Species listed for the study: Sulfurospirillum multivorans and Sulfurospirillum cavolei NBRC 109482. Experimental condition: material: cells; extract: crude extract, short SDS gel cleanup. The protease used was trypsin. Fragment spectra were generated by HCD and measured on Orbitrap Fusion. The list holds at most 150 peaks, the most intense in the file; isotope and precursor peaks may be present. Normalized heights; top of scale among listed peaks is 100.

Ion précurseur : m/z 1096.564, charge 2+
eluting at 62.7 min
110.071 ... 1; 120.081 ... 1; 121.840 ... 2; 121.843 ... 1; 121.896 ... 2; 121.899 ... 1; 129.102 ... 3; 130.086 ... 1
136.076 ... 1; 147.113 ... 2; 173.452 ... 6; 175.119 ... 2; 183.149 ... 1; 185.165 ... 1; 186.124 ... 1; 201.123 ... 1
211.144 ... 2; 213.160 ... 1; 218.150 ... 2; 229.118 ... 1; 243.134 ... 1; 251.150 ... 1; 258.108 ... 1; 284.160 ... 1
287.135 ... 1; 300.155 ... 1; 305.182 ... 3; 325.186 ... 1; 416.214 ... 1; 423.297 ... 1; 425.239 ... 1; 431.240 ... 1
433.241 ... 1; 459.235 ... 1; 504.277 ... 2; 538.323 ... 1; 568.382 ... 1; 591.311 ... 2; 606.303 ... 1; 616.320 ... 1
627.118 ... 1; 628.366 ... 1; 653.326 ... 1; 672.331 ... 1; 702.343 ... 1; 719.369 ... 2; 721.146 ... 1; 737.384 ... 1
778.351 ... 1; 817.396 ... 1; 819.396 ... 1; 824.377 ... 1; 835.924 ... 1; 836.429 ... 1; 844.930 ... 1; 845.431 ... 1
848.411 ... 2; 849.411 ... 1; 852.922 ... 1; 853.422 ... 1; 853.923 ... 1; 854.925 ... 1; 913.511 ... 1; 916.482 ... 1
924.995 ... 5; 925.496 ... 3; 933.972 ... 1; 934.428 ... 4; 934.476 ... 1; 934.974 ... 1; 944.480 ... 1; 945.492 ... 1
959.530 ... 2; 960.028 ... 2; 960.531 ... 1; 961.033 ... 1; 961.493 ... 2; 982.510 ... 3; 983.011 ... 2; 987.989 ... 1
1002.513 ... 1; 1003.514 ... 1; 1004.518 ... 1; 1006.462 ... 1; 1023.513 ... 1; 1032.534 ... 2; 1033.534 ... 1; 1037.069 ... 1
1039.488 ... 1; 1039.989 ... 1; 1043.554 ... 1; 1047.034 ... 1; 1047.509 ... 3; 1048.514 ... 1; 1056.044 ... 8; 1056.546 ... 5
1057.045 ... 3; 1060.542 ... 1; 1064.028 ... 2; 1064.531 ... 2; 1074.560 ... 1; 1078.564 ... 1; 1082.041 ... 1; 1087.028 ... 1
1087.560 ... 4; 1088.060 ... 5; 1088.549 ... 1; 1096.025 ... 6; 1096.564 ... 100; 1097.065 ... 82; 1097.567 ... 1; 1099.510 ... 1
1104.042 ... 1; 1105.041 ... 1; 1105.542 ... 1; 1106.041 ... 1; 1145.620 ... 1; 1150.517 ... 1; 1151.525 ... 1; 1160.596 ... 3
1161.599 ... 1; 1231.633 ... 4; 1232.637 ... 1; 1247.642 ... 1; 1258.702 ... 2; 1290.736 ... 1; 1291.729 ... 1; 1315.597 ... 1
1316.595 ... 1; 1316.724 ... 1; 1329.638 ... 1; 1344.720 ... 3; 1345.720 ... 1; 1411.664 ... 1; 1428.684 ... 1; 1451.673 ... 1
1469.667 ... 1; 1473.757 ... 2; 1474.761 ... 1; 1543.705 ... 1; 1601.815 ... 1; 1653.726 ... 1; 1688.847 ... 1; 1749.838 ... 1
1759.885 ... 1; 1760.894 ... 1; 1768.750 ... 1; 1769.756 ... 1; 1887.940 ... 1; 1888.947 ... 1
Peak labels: 147.11 is y1 +K, 218.15 is y2 +A, 305.18 is y3 +S, 433.24 is y4 +Q, 504.28 is y5 +A, 591.31 is y6 +S, 719.37 is y7 +Q, 848.41 is y8 +E, 961.49 is y9 +L, 1032.53 is y10 +A, 1145.62 is y11 +L, 1258.70 is y12 +I, 925.00 is y17++, 982.51 is y18++ +D, 1047.03 is y19++ +E, 229.12 is b2 +VE, 672.33 is b6, 819.40 is b7 +F, 934.43 is b8 +D, 1047.51 is b9 +I, 1160.60 is b10 +L, 1231.63 is b11 +A, 616.32 is b11++, 1344.72 is b12 +L, 1473.76 is b13 +E, 737.38 is b13++, 1601.82 is b14 +Q, 1688.85 is b15 +S, 844.93 is b15++, 1759.89 is b16 +A, 1887.94 is b17 +Q, 944.48 is b17++, 987.99 is b18++ +S, 1023.51 is b19++ +A, 129.10 is y1-H2O, 130.09 is y1-NH3, 416.21 is y4-NH3, 702.34 is y7-NH3, 916.48 is y17-NH3++, 835.92 is b15-H2O++, 201.12 is a2, 1316.72 is a12, 1087.56 is precursor-H2O++, 1096.56 is precursor++, 243.13 is internal-LE, 258.11 is internal-EQ, 287.14 is internal-QSA, 120.08 is immonium F, 836.43 is b15-H2O++ M+1, 845.43 is b15++ M+1, 849.41 is y8 M+1, 925.50 is y17++ M+1, 983.01 is y18++ M+1, 1033.53 is y10 M+1, 1048.51 is b9 M+1, 1088.06 is precursor-H2O++ M+1, 1097.07 is precursor++ M+1, 1097.57 is precursor++ M+2, 1161.60 is b10 M+1, 1232.64 is b11 M+1, 1345.72 is b12 M+1, 1474.76 is b13 M+1, 1760.89 is b16 M+1, 1888.95 is b17 M+1
Putative peptide: VEDATRFDILALEQSAQSAK
Posterior probability: 99%
Mods: none; Calculated monoisotopic mass: 2191.1121 Da; Source protein: Outer membrane protein, TolC-like (SMUL_1710, A0AA86ALE3); Location: 219-238; Order not shown by the fragments: A4-R6
Likely co-fragmented peptide: IPIVDGQGNFGSIDGDSAAAMR, charge 2, m/z 1096.03; its peaks: 175.12 is y1, 211.14 is b2, 423.30 is b4, 538.32 is b5, 606.30 is y6, 778.35 is y8, 1006.46 is y10, 1150.52 is y12, 1653.73 is y17, 1768.75 is y18